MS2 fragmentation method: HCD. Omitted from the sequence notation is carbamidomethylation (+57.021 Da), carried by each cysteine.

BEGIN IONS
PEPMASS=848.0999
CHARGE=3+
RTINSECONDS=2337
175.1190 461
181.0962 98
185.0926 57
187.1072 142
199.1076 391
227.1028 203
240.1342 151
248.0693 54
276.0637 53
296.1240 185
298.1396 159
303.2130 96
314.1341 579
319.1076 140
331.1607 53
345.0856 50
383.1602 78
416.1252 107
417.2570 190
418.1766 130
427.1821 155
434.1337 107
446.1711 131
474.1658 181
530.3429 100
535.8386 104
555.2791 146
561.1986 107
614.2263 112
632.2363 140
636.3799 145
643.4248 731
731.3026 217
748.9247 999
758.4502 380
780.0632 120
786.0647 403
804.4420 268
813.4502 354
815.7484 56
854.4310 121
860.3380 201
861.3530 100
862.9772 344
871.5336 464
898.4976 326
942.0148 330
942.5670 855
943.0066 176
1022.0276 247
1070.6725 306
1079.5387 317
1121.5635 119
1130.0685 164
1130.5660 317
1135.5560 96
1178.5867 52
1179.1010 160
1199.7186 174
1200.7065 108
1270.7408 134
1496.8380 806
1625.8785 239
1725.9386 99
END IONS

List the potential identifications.
* VSPTDCSAVEPEAEKALDLINKR	0.99

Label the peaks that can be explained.
175.1190 = y1, 181.0962 = int PT-18, 185.0926 = int SP, 187.1072 = b2, 199.1076 = int PT, 227.1028 = int EP, 248.0693 = int CS, 276.0637 = int DC, 296.1240 = int PTD-18, 298.1396 = int PEA, 303.2130 = y2, 314.1341 = int PTD, 319.1076 = int CSA, 417.2570 = y3, 418.1766 = int CSAV, 427.1821 = int EPEA, 434.1337 = int DCSA, 474.1658 = int PTDC, 530.3429 = y4, 535.8386 = y9^2, 555.2791 = int PEAEK, 561.1986 = int PTDCS, 632.2363 = int PTDCSA, 643.4248 = y5, 748.9247 = y13^2, 758.4502 = y6, 786.0647 = y21^3, 804.4420 = y14-18^2, 813.4502 = y14^2, 862.9772 = y15^2, 871.5336 = y7, 898.4976 = y16^2, 942.0148 = y17^2, 942.5670 = y8, 1022.0276 = y18^2, 1070.6725 = y9, 1079.5387 = y19^2, 1121.5635 = y20-17^2, 1130.0685 = y20^2, 1130.5660 = y20^2+i, 1178.5867 = y21^2, 1199.7186 = y10, 1270.7408 = y11, 1496.8380 = y13, 1625.8785 = y14